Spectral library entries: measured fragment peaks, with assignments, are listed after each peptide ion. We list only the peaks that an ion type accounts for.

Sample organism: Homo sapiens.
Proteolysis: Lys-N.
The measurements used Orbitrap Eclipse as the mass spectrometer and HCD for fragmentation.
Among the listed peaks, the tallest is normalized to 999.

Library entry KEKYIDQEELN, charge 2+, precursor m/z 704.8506
133.060 = 999 (y_1)
136.076 = 112 (Y immonium)
229.118 = 221 (y_2-NH3)
240.135 = 227 (b_2-H2O)
243.134 = 148 (int(EL))
244.094 = 191 (int(DQ))
246.144 = 489 (y_2)
258.110 = 107 (int(QE))
258.145 = 105 (b_2)
259.093 = 125 (int(EE))
373.134 = 149 (int(DQE))
386.238 = 132 (b_3)
502.176 = 124 (int(DQEE))
517.760 = 134 (b_8++)
531.288 = 143 (b_4-H2O)
549.307 = 120 (b_4)
573.774 = 163 (b_9-NH3++)
582.283 = 664 (b_9++)
629.816 = 101 (b_10-H2O++)
638.820 = 186 (b_10++)
662.391 = 370 (b_5)
777.406 = 494 (b_6)
905.470 = 272 (b_7)
1034.515 = 374 (b_8)
1163.552 = 812 (b_9)
1276.643 = 279 (b_10)
Reliability: 99%